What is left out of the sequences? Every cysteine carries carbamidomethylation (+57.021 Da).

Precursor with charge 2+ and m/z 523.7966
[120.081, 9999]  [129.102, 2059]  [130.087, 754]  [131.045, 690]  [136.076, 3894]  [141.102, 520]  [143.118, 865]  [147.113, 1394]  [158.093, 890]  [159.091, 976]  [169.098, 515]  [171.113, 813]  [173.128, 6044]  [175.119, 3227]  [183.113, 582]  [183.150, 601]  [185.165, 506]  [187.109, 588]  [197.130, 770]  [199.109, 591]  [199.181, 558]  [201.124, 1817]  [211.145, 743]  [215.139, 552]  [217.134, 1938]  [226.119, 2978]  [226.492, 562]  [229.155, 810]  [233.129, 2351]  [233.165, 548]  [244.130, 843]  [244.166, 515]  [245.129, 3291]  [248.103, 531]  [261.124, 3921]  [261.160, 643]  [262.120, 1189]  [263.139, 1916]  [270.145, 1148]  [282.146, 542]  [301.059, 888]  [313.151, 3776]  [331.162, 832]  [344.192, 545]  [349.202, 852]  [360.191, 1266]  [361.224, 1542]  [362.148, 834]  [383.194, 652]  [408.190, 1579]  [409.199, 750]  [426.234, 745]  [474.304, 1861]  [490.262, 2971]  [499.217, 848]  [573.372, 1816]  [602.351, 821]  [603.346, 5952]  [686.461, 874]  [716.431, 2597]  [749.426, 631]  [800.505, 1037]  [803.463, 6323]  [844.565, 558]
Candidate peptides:
* [+43.0058]-SLSLLESVR	fairly confident, 90%
Calculated monoisotopic mass: 1045.5768 Da
Precursor error: +1.8 ppm
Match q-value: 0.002
Explained peaks:
[120.081, 9999](unassigned)  [129.102, 2059](unassigned)  [130.087, 754](unassigned)  [131.045, 690](b1)  [136.076, 3894](unassigned)  [141.102, 520](unassigned)  [143.118, 865](unassigned)  [147.113, 1394](unassigned)  [158.093, 890](y1-17)  [159.091, 976](unassigned)  [169.098, 515](unassigned)  [171.113, 813](unassigned)  [173.128, 6044](unassigned)  [175.119, 3227](y1)  [183.113, 582](unassigned)  [183.150, 601](unassigned)  [185.165, 506](unassigned)  [187.109, 588](unassigned)  [197.130, 770](unassigned)  [199.109, 591](unassigned)  [199.181, 558](unassigned)  [201.124, 1817](unassigned)  [211.145, 743](unassigned)  [215.139, 552](unassigned)  [217.134, 1938](unassigned)  [226.119, 2978](b2-18)  [226.492, 562](unassigned)  [229.155, 810](unassigned)  [233.129, 2351](unassigned)  [233.165, 548](unassigned)  [244.130, 843](b2)  [244.166, 515](unassigned)  [245.129, 3291](unassigned)  [248.103, 531](unassigned)  [261.124, 3921](unassigned)  [261.160, 643](unassigned)  [262.120, 1189](unassigned)  [263.139, 1916](unassigned)  [270.145, 1148](unassigned)  [282.146, 542](unassigned)  [301.059, 888](unassigned)  [313.151, 3776](b3-18)  [331.162, 832](b3)  [344.192, 545](y3-17)  [349.202, 852](unassigned)  [360.191, 1266](unassigned)  [361.224, 1542](y3)  [362.148, 834](unassigned)  [383.194, 652](unassigned)  [408.190, 1579](unassigned)  [409.199, 750](unassigned)  [426.234, 745](b4-18)  [474.304, 1861](unassigned)  [490.262, 2971](y4)  [499.217, 848](unassigned)  [573.372, 1816](unassigned)  [602.351, 821](unassigned)  [603.346, 5952](y5)  [686.461, 874](unassigned)  [716.431, 2597](y6)  [749.426, 631](unassigned)  [800.505, 1037](unassigned)  [803.463, 6323](y7)  [844.565, 558](unassigned)

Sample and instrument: The specimen is from Sporothrix sp. Digestion: trypsin. Mass spectrometer Orbitrap Exploris 480, fragmentation HCD.